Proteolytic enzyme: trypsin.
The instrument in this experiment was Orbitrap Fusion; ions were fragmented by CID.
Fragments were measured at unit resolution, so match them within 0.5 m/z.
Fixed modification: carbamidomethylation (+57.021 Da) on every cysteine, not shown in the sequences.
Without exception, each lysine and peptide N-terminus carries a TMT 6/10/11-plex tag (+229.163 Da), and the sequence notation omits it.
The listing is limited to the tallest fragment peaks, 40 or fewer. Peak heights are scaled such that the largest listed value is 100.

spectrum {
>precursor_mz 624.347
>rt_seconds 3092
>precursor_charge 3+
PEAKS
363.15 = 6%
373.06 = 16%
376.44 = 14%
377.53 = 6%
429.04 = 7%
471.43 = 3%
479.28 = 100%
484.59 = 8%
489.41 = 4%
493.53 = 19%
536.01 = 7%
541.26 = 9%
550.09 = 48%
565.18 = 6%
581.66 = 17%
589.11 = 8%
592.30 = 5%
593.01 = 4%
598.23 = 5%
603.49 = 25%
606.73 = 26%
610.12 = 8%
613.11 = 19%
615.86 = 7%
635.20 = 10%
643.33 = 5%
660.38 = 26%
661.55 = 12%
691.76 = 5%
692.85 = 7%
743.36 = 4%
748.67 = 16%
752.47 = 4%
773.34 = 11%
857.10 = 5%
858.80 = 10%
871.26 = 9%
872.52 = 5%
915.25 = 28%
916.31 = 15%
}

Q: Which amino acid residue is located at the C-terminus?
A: K = lysine.

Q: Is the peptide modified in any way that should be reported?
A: No, there is none to report.

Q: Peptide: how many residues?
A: Its length is 12 residues.

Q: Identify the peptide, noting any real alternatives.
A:
1. CNNHTELLGNLK | 99%

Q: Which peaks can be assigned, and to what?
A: 550.09 = b7^2+, 606.73 = b8^2+, 660.38 = y4, 603.49 = y3, 493.53 = b6^2+, 748.67 = b11^2+, 376.44 = y1, 661.55 = y4 13C, 773.34 = y5, 635.20 = b9^2+, 691.76 = b10^2+, 643.33 = y4-17, 489.41 = y2, 471.43 = y2-18

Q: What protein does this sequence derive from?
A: BBSome complex member BBS2 (BBS2, Q9BXC9), residues 662 to 673.

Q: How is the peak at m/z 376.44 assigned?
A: That's y1 at m/z 376.44, in other words the last residue (K), charge 1+.